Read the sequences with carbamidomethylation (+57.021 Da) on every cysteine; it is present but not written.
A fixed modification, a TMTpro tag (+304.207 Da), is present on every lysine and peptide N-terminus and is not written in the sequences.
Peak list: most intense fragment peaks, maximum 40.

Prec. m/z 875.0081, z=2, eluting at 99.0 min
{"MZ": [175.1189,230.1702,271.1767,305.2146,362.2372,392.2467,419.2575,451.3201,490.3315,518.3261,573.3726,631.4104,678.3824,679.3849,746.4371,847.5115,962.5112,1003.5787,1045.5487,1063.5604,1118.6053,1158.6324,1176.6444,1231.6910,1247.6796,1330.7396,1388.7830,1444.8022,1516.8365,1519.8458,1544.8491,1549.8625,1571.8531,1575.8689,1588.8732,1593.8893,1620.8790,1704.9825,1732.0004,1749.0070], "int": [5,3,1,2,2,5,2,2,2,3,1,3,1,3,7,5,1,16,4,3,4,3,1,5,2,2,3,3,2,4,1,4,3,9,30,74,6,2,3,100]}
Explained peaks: y_1 +R 175.1189, y_5 573.3726, y_9 1003.5787, y_10 +D 1118.6053, y_11 +L 1231.6910, b_1 +G 362.2372, b_2 +G 419.2575, b_3 +V 518.3261, b_4 +L 631.4104, b_5 +D 746.4371, b_7 +ES 962.5112, b_8 +T 1063.5604, b_9 +I 1176.6444, b_10 +A 1247.6796, y_2-NH3 271.1767, b_8-H2O 1045.5487, b_9-H2O 1158.6324, a_3 490.3315, prec 1749.0070, intact tag 305.2146
ID: GGVLDESTIATILR (0.99)
Modified residues: only the fixed ones
Formula: C70[13C]7H134N18[15N]2O25
Precursor error: +0.7 ppm
Backbone bonds with an ion: 10 of 13
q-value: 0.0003
From protein: Serine/threonine-protein kinase OSR1 (Oxsr1, A0A8I5ZNK2)
Location: 115-128
Organism: Rattus norvegicus
Order not fixed by the main ion series: E6-S7, T11-L13

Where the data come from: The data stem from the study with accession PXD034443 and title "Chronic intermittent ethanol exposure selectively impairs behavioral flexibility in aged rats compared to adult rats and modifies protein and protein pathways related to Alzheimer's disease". Material from Rattus norvegicus was analysed. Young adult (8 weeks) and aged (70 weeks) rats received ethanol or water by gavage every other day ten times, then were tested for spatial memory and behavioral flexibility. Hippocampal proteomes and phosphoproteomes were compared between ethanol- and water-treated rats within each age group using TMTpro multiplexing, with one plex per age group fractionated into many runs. Experimental condition: material: hippocampus; time: young adult (8 weeks old at start); tmt mix: ethanol gavage and water gavage rats; fraction: 4. The digestion used trypsin. Acquisition was done on Q Exactive HF.